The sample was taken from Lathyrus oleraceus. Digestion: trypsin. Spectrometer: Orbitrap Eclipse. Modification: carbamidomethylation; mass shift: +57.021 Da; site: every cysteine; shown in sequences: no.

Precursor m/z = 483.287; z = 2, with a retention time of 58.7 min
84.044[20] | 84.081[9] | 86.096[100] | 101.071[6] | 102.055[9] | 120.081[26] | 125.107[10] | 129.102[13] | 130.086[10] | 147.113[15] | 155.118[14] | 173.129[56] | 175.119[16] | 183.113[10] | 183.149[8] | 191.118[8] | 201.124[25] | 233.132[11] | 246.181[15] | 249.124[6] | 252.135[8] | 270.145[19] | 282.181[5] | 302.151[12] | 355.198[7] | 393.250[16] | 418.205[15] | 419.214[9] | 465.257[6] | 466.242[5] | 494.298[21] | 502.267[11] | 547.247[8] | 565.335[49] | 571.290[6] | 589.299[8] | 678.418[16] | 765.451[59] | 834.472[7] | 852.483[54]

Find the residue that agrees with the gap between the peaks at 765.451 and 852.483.
The two peaks differ by 87.032; this matches serine (S), residue mass 87.032.

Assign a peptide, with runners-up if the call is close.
{"LSSLATFVK": "99%"}

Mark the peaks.
imm K-NH3 at 84.081 | imm L/I at 86.096 | imm F at 120.081 | y1-H2O+ at 129.102 | y1-NH3+ at 130.086 | y1+ at 147.113 | a2+ at 173.129 | b2-H2O+ at 183.113 | b2+ at 201.124 | y2+ at 246.181 | internal-TF at 249.124 | b3-H2O+ at 270.145 | y3+ at 393.250 | y4+ at 494.298 | y5+ at 565.335 | y6+ at 678.418 | y7+ at 765.451 | y8-H2O+ at 834.472 | y8+ at 852.483

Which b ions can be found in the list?
b2.

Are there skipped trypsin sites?
There are none.